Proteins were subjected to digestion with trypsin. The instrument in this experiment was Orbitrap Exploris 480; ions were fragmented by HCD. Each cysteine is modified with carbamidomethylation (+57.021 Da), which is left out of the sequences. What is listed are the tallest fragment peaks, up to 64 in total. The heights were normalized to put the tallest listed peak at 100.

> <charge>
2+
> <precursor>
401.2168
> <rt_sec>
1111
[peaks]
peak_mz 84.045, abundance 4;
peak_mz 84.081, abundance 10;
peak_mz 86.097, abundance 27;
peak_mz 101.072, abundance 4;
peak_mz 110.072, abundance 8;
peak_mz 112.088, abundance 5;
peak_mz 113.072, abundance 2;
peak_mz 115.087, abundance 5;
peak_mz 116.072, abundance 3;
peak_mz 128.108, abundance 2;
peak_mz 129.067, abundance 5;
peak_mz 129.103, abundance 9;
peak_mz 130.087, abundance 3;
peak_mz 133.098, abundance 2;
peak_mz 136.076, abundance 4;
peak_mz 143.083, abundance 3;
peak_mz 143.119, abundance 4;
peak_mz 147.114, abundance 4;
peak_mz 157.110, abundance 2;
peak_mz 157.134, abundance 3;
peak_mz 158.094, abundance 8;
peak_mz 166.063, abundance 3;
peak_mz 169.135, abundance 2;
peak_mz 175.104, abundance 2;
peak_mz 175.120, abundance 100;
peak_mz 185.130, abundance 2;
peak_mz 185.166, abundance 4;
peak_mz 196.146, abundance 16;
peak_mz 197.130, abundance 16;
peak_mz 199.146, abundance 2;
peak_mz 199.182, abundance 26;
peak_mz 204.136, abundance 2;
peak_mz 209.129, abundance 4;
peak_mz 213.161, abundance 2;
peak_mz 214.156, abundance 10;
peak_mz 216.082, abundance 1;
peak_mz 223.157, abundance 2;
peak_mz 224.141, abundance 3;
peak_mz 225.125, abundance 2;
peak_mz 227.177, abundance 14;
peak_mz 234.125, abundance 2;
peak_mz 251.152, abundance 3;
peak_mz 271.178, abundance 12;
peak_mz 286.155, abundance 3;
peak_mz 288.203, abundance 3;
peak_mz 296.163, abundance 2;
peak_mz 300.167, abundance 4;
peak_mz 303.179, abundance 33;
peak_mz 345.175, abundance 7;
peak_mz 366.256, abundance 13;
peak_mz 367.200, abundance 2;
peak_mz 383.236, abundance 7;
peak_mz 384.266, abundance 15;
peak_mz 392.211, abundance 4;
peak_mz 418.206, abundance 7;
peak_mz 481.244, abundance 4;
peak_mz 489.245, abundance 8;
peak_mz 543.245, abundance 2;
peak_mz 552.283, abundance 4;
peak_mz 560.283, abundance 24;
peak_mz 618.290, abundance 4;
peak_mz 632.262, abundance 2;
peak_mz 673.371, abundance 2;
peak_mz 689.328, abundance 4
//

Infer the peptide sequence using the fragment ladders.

A precursor at m/z 401.2168 with charge 2+ means a neutral mass of 800.419 Da.

Series: y; read from: C-terminus; start: water plus a proton (19.018):
y1 175.120: +156.102 = R
y2 303.179: +128.059 = Q
y3 418.206: +115.027 = D
y4 489.245: +71.039 = A
y5 560.283: +71.038 = A
y6 673.371: +113.088 = L/I
What is left from the last y ion to MH+: 128.06 = Q

Assigned peptide QIAADQR, theoretical mass 800.414 Da. These steps cannot tell L from I.

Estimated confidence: high, 99%
Ions assigned:
y1 +R: 175.120
y2 +Q: 303.179
y3 +D: 418.206
y4 +A: 489.245
y5 +A: 560.283
y6 +I: 673.371
y1-H2O: 157.110
y1-NH3: 158.094
y2-NH3: 286.155
b2-H2O: 224.141
b2-NH3: 225.125
b3-NH3: 296.163
b4-NH3: 367.200
b5-H2O: 481.244
a1: 101.072
a2: 214.156
parent-H2O++: 392.211
internal-AA-CO: 115.087
internal-AA: 143.083
internal-IA-CO: 157.134
internal-IA: 185.130
immonium Q-NH3: 84.045
immonium L/I: 86.097
immonium R-NH3: 112.088